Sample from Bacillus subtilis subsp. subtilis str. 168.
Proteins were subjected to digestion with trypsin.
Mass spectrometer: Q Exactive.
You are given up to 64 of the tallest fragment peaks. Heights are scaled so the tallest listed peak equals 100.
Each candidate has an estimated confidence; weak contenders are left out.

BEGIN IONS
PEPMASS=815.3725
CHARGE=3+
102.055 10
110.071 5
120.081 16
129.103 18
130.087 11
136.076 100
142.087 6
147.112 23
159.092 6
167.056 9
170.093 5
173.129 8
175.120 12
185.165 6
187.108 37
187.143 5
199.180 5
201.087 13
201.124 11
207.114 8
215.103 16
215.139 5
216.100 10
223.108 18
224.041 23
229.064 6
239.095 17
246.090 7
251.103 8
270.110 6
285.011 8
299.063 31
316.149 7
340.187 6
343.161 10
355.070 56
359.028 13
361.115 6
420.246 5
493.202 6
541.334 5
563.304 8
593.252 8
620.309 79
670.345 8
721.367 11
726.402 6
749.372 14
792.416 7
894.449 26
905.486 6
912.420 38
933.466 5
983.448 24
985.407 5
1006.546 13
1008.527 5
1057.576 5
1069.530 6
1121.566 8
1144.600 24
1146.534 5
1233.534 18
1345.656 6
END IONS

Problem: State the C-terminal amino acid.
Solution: K = lysine.

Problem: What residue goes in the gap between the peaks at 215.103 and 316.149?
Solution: The spacing of 101.046 matches threonine (T), whose residue mass is 101.048.

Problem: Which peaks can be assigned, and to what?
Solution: 147.112 (y1 +K) | 620.309 (y6) | 912.420 (y8 +YE) | 983.448 (y9 +A) | 1146.534 (y10 +Y) | 1233.534 (y11 +S) | 215.103 (b2 +DV) | 316.149 (b3 +T) | 593.252 (b5 +NY) | 985.407 (b8 +YND) | 129.103 (y1-H2O) | 130.087 (y1-NH3) | 721.367 (y13-H2O²⁺) | 187.108 (a2) | 173.129 (int(VT-CO)) | 201.124 (int(VT)) | 216.100 (int(TN)) | 223.108 (int(SY-CO)) | 251.103 (int(SY)) | 343.161 (int(NDL)) | 102.055 (imm E) | 136.076 (imm Y)

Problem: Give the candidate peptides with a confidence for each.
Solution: DVTNYYNDLISYAYEPGSTMK
Match confidence: 0.99

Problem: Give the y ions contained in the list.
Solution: y1, y6, y8, y9, y10 and y11.

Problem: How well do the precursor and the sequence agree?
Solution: A theoretical m/z of 815.3703 puts the error at +2.7 ppm.

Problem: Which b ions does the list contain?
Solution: b2, b3, b5 and b8.